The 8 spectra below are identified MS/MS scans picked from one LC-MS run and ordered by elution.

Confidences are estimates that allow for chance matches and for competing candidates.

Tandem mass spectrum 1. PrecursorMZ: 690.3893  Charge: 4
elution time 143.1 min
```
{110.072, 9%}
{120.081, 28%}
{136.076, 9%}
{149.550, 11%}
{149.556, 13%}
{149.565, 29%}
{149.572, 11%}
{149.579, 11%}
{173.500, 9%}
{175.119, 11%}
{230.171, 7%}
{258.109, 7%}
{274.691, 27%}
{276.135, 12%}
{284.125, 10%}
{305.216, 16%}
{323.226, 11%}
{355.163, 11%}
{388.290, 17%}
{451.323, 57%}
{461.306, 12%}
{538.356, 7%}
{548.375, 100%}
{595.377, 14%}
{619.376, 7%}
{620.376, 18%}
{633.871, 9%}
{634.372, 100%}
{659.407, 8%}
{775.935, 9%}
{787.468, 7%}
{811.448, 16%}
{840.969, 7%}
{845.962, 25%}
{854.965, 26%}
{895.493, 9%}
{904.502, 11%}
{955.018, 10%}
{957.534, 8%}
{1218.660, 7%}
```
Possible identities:
1. [TMTpro]-GVVDC[Carbamidomethyl]K[TMTpro]PGEASVFQQPK[TMTpro], near certain
Elemental formula: C104[13C]21H203N25[15N]6O35S
Backbone bonds with an ion: 8 of 16
Neutral mass: 2757.528 Da
Order not shown by the fragments: G1-V2, V3-K6, P7-E9, F13-Q15
What each peak is:
```
{110.072, 9%} <?>
{120.081, 28%} <F immonium>
{136.076, 9%} <?>
{149.550, 11%} <?>
{149.556, 13%} <?>
{149.565, 29%} <?>
{149.572, 11%} <?>
{149.579, 11%} <?>
{173.500, 9%} <?>
{175.119, 11%} <?>
{230.171, 7%} <?>
{258.109, 7%} <int. GEA>
{274.691, 27%} <y2++>
{276.135, 12%} <int. FQ>
{284.125, 10%} <int. PGE>
{305.216, 16%} <tag ion>
{323.226, 11%} <?>
{355.163, 11%} <int. PGEA>
{388.290, 17%} <?>
{451.323, 57%} <y1+>
{461.306, 12%} <b2+>
{538.356, 7%} <?>
{548.375, 100%} <y2+>
{595.377, 14%} <?>
{619.376, 7%} <?>
{620.376, 18%} <?>
{633.871, 9%} <?>
{634.372, 100%} <b6++>
{659.407, 8%} <y3-NH3+>
{775.935, 9%} <b9++>
{787.468, 7%} <y4-NH3+>
{811.448, 16%} <b10++>
{840.969, 7%} <?>
{845.962, 25%} <b11-H2O++>
{854.965, 26%} <b11++>
{895.493, 9%} <b12-H2O++>
{904.502, 11%} <b12++>
{955.018, 10%} <?>
{957.534, 8%} <?>
{1218.660, 7%} <?>
```

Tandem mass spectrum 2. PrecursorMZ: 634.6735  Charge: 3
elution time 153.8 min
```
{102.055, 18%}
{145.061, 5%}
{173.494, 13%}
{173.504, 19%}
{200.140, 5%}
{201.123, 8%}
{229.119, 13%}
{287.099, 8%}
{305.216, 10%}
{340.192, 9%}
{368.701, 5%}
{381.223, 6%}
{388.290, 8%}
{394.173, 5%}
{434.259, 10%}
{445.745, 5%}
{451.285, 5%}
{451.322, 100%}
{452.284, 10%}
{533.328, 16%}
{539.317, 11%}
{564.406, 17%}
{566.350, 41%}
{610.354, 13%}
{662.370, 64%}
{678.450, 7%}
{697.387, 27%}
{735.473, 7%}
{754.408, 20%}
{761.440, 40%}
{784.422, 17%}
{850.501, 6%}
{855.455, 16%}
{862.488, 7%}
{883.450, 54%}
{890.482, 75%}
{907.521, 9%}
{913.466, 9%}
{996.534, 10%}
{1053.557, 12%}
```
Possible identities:
1. [TMTpro]-EVEVEVESMDK[TMTpro], near certain
Elemental formula: C69[13C]14H138N14[15N]4O29S
Backbone bonds with an ion: 10 of 10
Neutral mass: 1900.999 Da
Order not shown by the fragments: none
What each peak is:
```
{102.055, 18%} <E immonium>
{145.061, 5%} <?>
{173.494, 13%} <?>
{173.504, 19%} <?>
{200.140, 5%} <?>
{201.123, 8%} <int. VE-CO>
{229.119, 13%} <int. VE>
{287.099, 8%} <?>
{305.216, 10%} <tag ion>
{340.192, 9%} <y3-H2O++>
{368.701, 5%} <?>
{381.223, 6%} <?>
{388.290, 8%} <?>
{394.173, 5%} <?>
{434.259, 10%} <b1+>
{445.745, 5%} <?>
{451.285, 5%} <?>
{451.322, 100%} <y1+>
{452.284, 10%} <?>
{533.328, 16%} <b2+>
{539.317, 11%} <?>
{564.406, 17%} <?>
{566.350, 41%} <y2+>
{610.354, 13%} <?>
{662.370, 64%} <b3+>
{678.450, 7%} <?>
{697.387, 27%} <y3+>
{735.473, 7%} <?>
{754.408, 20%} <?>
{761.440, 40%} <b4+>
{784.422, 17%} <y4+>
{850.501, 6%} <?>
{855.455, 16%} <?>
{862.488, 7%} <a5+>
{883.450, 54%} <?>
{890.482, 75%} <b5+>
{907.521, 9%} <?>
{913.466, 9%} <y5+>
{996.534, 10%} <?>
{1053.557, 12%} <?>
```

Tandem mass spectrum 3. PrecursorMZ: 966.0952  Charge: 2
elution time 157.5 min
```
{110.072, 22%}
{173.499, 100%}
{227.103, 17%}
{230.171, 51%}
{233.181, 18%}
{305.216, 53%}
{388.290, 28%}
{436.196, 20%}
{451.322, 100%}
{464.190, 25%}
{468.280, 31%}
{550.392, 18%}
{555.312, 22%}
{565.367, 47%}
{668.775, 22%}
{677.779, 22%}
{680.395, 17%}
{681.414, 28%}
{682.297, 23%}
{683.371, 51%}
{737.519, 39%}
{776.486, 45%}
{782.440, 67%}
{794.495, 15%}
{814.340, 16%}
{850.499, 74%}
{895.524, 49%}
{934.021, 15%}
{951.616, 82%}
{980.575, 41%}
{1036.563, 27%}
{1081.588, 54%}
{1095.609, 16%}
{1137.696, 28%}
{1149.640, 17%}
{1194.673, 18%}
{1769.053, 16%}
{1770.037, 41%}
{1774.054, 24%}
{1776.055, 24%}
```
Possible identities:
1. [TMTpro]-K[TMTpro]VDWLTEK[TMTpro], near certain
Elemental formula: C71[13C]21H150N14[15N]6O23
Backbone bonds with an ion: 6 of 7
Neutral mass: 1930.176 Da
Order not shown by the fragments: T6-E7
What each peak is:
```
{110.072, 22%} <?>
{173.499, 100%} <?>
{227.103, 17%} <?>
{230.171, 51%} <?>
{233.181, 18%} <?>
{305.216, 53%} <tag ion>
{388.290, 28%} <?>
{436.196, 20%} <?>
{451.322, 100%} <y1+>
{464.190, 25%} <?>
{468.280, 31%} <?>
{550.392, 18%} <?>
{555.312, 22%} <?>
{565.367, 47%} <?>
{668.775, 22%} <?>
{677.779, 22%} <?>
{680.395, 17%} <?>
{681.414, 28%} <y3+>
{682.297, 23%} <?>
{683.371, 51%} <?>
{737.519, 39%} <b1+>
{776.486, 45%} <y4-H2O+>
{782.440, 67%} <?>
{794.495, 15%} <y4+>
{814.340, 16%} <?>
{850.499, 74%} <?>
{895.524, 49%} <?>
{934.021, 15%} <?>
{951.616, 82%} <b3+>
{980.575, 41%} <y5+>
{1036.563, 27%} <?>
{1081.588, 54%} <?>
{1095.609, 16%} <y6+>
{1137.696, 28%} <b4+>
{1149.640, 17%} <?>
{1194.673, 18%} <y7+>
{1769.053, 16%} <?>
{1770.037, 41%} <?>
{1774.054, 24%} <?>
{1776.055, 24%} <?>
```

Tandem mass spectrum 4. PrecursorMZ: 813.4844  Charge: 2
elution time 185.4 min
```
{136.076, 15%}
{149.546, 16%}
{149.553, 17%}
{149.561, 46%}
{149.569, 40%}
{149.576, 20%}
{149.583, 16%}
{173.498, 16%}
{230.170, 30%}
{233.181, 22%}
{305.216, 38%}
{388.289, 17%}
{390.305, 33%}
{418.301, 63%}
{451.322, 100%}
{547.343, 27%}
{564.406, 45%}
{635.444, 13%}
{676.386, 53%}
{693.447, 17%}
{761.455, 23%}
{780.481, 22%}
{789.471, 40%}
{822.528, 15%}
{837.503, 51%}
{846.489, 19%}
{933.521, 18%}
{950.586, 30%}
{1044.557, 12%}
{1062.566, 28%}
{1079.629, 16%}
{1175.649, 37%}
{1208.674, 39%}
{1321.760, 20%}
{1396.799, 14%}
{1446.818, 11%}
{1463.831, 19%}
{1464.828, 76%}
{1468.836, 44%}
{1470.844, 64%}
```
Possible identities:
1. [TMTpro]-IEELGSELK[TMTpro], near certain
Elemental formula: C60[13C]14H126N12[15N]4O23
Backbone bonds with an ion: 8 of 8
Neutral mass: 1624.954 Da
Order not shown by the fragments: none
What each peak is:
```
{136.076, 15%} <?>
{149.546, 16%} <?>
{149.553, 17%} <?>
{149.561, 46%} <?>
{149.569, 40%} <?>
{149.576, 20%} <?>
{149.583, 16%} <?>
{173.498, 16%} <?>
{230.170, 30%} <?>
{233.181, 22%} <?>
{305.216, 38%} <tag ion>
{388.289, 17%} <?>
{390.305, 33%} <a1+>
{418.301, 63%} <b1+>
{451.322, 100%} <y1+>
{547.343, 27%} <b2+>
{564.406, 45%} <y2+>
{635.444, 13%} <?>
{676.386, 53%} <b3+>
{693.447, 17%} <y3+>
{761.455, 23%} <?>
{780.481, 22%} <y4+>
{789.471, 40%} <b4+>
{822.528, 15%} <?>
{837.503, 51%} <y5+>
{846.489, 19%} <b5+>
{933.521, 18%} <b6+>
{950.586, 30%} <y6+>
{1044.557, 12%} <b7-H2O+>
{1062.566, 28%} <b7+>
{1079.629, 16%} <y7+>
{1175.649, 37%} <b8+>
{1208.674, 39%} <y8+>
{1321.760, 20%} <?>
{1396.799, 14%} <?>
{1446.818, 11%} <?>
{1463.831, 19%} <?>
{1464.828, 76%} <?>
{1468.836, 44%} <?>
{1470.844, 64%} <?>
```

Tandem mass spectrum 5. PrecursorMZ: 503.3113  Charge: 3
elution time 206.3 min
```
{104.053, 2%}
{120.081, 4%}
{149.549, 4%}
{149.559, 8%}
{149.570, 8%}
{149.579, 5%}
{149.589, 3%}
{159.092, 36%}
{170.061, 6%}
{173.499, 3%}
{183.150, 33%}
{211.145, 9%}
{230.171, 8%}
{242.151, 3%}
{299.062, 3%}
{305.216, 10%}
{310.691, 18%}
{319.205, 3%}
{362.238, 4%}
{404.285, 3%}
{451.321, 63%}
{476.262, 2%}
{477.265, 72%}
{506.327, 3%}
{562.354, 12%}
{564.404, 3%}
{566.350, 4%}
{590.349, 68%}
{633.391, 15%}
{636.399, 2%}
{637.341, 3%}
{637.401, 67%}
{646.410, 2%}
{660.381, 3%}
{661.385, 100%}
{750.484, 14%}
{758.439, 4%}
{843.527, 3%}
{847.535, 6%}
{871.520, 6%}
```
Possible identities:
1. [TMTpro]-GDLAPLWK[TMTpro], near certain
Elemental formula: C59[13C]14H116N12[15N]4O17
Backbone bonds with an ion: 7 of 7
Neutral mass: 1506.912 Da
Order not shown by the fragments: none
What each peak is:
```
{104.053, 2%} <?>
{120.081, 4%} <?>
{149.549, 4%} <?>
{149.559, 8%} <?>
{149.570, 8%} <?>
{149.579, 5%} <?>
{149.589, 3%} <?>
{159.092, 36%} <W immonium>
{170.061, 6%} <?>
{173.499, 3%} <?>
{183.150, 33%} <int. PL-CO>
{211.145, 9%} <int. PL>
{230.171, 8%} <?>
{242.151, 3%} <?>
{299.062, 3%} <?>
{305.216, 10%} <tag ion>
{310.691, 18%} <y2-NH3++>
{319.205, 3%} <y2++>
{362.238, 4%} <b1+>
{404.285, 3%} <?>
{451.321, 63%} <y1+>
{476.262, 2%} <?>
{477.265, 72%} <b2+>
{506.327, 3%} <?>
{562.354, 12%} <a3+>
{564.404, 3%} <?>
{566.350, 4%} <?>
{590.349, 68%} <b3+>
{633.391, 15%} <a4+>
{636.399, 2%} <?>
{637.341, 3%} <?>
{637.401, 67%} <y2+>
{646.410, 2%} <?>
{660.381, 3%} <?>
{661.385, 100%} <b4+>
{750.484, 14%} <y3+>
{758.439, 4%} <b5+>
{843.527, 3%} <a6+>
{847.535, 6%} <y4+>
{871.520, 6%} <b6+>
```

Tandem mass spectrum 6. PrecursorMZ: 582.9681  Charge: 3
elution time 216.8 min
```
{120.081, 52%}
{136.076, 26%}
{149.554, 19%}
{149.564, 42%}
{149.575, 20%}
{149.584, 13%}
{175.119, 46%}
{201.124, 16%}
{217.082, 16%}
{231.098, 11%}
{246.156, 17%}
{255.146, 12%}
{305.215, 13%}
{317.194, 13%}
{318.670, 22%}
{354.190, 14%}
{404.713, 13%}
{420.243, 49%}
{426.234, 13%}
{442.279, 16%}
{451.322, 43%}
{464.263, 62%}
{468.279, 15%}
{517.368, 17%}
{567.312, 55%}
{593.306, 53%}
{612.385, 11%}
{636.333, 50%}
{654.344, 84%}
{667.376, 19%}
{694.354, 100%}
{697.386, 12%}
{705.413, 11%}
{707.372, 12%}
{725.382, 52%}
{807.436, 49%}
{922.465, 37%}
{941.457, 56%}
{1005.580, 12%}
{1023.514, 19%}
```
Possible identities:
1. [TMTpro]-DFSATNLTEFAAR, very likely
Elemental formula: C71[13C]7H120N18[15N]2O25
Backbone bonds with an ion: 11 of 12
Neutral mass: 1745.882 Da
Order not shown by the fragments: T5-N6
What each peak is:
```
{120.081, 52%} <F immonium>
{136.076, 26%} <?>
{149.554, 19%} <?>
{149.564, 42%} <?>
{149.575, 20%} <?>
{149.584, 13%} <?>
{175.119, 46%} <y1+>
{201.124, 16%} <?>
{217.082, 16%} <?>
{231.098, 11%} <int. TE>
{246.156, 17%} <y2+>
{255.146, 12%} <?>
{305.215, 13%} <tag ion>
{317.194, 13%} <y3+>
{318.670, 22%} <?>
{354.190, 14%} <?>
{404.713, 13%} <?>
{420.243, 49%} <b1+>
{426.234, 13%} <?>
{442.279, 16%} <?>
{451.322, 43%} <?>
{464.263, 62%} <y4+>
{468.279, 15%} <?>
{517.368, 17%} <?>
{567.312, 55%} <b2+>
{593.306, 53%} <y5+>
{612.385, 11%} <?>
{636.333, 50%} <b3-H2O+>
{654.344, 84%} <b3+>
{667.376, 19%} <?>
{694.354, 100%} <y6+>
{697.386, 12%} <a4+>
{705.413, 11%} <?>
{707.372, 12%} <b4-H2O+>
{725.382, 52%} <b4+>
{807.436, 49%} <y7+>
{922.465, 37%} <b6-H2O+>
{941.457, 56%} <?>
{1005.580, 12%} <?>
{1023.514, 19%} <?>
```

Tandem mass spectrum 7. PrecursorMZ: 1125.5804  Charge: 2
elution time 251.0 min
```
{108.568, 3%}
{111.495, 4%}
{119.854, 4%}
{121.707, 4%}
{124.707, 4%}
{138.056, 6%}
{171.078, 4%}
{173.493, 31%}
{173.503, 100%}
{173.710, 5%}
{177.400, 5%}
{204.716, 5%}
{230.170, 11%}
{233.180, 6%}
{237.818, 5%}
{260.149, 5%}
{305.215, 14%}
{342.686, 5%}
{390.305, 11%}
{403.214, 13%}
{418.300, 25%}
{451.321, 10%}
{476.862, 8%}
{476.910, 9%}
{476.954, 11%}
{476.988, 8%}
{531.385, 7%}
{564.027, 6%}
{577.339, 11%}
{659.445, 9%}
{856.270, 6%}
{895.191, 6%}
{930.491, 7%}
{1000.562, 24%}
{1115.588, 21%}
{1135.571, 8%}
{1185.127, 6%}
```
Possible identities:
1. [TMTpro]-LLQNC[Carbamidomethyl]SDDSLNVALPMR, very likely
Elemental formula: C88[13C]7H161N25[15N]2O31S2
Backbone bonds with an ion: 6 of 16
Neutral mass: 2249.146 Da
Order not shown by the fragments: N4-D7, S9-L14, P15-R17
What each peak is:
```
{108.568, 3%} <?>
{111.495, 4%} <?>
{119.854, 4%} <?>
{121.707, 4%} <?>
{124.707, 4%} <?>
{138.056, 6%} <?>
{171.078, 4%} <?>
{173.493, 31%} <?>
{173.503, 100%} <?>
{173.710, 5%} <?>
{177.400, 5%} <?>
{204.716, 5%} <?>
{230.170, 11%} <?>
{233.180, 6%} <?>
{237.818, 5%} <?>
{260.149, 5%} <?>
{305.215, 14%} <tag ion>
{342.686, 5%} <?>
{390.305, 11%} <a1+>
{403.214, 13%} <y3+>
{418.300, 25%} <b1+>
{451.321, 10%} <?>
{476.862, 8%} <?>
{476.910, 9%} <?>
{476.954, 11%} <?>
{476.988, 8%} <?>
{531.385, 7%} <b2+>
{564.027, 6%} <?>
{577.339, 11%} <?>
{659.445, 9%} <b3+>
{856.270, 6%} <?>
{895.191, 6%} <?>
{930.491, 7%} <?>
{1000.562, 24%} <y9+>
{1115.588, 21%} <y10+>
{1135.571, 8%} <b7+>
{1185.127, 6%} <?>
```

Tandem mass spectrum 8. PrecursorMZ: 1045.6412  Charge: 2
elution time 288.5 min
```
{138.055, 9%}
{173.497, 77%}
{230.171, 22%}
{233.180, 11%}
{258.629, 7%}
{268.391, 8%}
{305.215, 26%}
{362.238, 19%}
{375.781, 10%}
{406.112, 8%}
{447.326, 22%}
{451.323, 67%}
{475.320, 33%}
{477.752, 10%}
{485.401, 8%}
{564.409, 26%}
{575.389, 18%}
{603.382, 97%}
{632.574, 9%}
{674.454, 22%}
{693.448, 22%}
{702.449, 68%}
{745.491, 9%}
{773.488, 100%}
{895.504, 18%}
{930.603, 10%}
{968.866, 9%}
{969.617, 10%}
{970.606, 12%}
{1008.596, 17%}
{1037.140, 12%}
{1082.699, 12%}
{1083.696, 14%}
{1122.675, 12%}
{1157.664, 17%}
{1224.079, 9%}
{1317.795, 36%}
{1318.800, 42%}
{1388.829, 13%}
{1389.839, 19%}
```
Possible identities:
1. [TMTpro]-GLQVAPVLLSDELK[TMTpro], near certain
Elemental formula: C83[13C]14H166N18[15N]4O27
Backbone bonds with an ion: 11 of 13
Neutral mass: 2089.268 Da
Order not shown by the fragments: P6-V7, S10-D11
What each peak is:
```
{138.055, 9%} <?>
{173.497, 77%} <?>
{230.171, 22%} <?>
{233.180, 11%} <?>
{258.629, 7%} <?>
{268.391, 8%} <?>
{305.215, 26%} <tag ion>
{362.238, 19%} <b1+>
{375.781, 10%} <?>
{406.112, 8%} <?>
{447.326, 22%} <a2+>
{451.323, 67%} <y1+>
{475.320, 33%} <b2+>
{477.752, 10%} <?>
{485.401, 8%} <?>
{564.409, 26%} <y2+>
{575.389, 18%} <a3+>
{603.382, 97%} <b3+>
{632.574, 9%} <?>
{674.454, 22%} <a4+>
{693.448, 22%} <y3+>
{702.449, 68%} <b4+>
{745.491, 9%} <a5+>
{773.488, 100%} <b5+>
{895.504, 18%} <y5+>
{930.603, 10%} <?>
{968.866, 9%} <?>
{969.617, 10%} <b7+>
{970.606, 12%} <?>
{1008.596, 17%} <y6+>
{1037.140, 12%} <p-NH3++>
{1082.699, 12%} <b8+>
{1083.696, 14%} <b8+ isotope>
{1122.675, 12%} <?>
{1157.664, 17%} <?>
{1224.079, 9%} <?>
{1317.795, 36%} <y9+>
{1318.800, 42%} <y9+ isotope>
{1388.829, 13%} <y10+>
{1389.839, 19%} <y10+ isotope>
```

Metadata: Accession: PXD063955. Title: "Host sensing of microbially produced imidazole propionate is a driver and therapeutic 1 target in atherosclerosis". The sample was taken from Mus musculus. Proteins were digested with trypsin. Fragmentation was carried out by HCD, with Orbitrap Fusion as the instrument.